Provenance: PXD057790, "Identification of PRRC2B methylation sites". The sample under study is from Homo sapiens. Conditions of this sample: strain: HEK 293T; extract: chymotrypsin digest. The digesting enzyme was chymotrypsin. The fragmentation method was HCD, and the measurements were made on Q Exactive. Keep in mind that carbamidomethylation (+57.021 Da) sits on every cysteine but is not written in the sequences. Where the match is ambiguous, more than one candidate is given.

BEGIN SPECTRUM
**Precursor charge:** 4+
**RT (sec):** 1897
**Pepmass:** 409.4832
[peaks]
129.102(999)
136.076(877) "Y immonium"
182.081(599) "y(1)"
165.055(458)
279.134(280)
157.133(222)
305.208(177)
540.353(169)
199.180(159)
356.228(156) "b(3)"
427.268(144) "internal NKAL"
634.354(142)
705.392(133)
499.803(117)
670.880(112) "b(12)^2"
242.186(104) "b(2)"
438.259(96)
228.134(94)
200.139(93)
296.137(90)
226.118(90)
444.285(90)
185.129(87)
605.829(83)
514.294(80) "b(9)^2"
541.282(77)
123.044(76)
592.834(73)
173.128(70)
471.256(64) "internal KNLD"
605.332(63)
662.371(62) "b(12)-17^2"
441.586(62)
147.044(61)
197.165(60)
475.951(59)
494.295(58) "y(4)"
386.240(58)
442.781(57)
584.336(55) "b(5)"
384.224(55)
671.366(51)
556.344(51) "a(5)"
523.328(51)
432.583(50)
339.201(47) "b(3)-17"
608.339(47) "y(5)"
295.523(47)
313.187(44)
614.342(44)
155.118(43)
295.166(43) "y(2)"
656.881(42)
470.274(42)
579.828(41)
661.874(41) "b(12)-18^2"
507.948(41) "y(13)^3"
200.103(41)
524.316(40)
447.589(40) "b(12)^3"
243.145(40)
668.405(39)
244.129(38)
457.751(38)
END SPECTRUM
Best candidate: IKNLDKSIDNKALY
Assignment confidence: 99%
Not ruled out: n/a
Formula: C73H123N19O23; Precursor mass error: -0.1 ppm; Share of listed intensity explained: 34%; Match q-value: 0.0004; Neutral mass: 1633.904 Da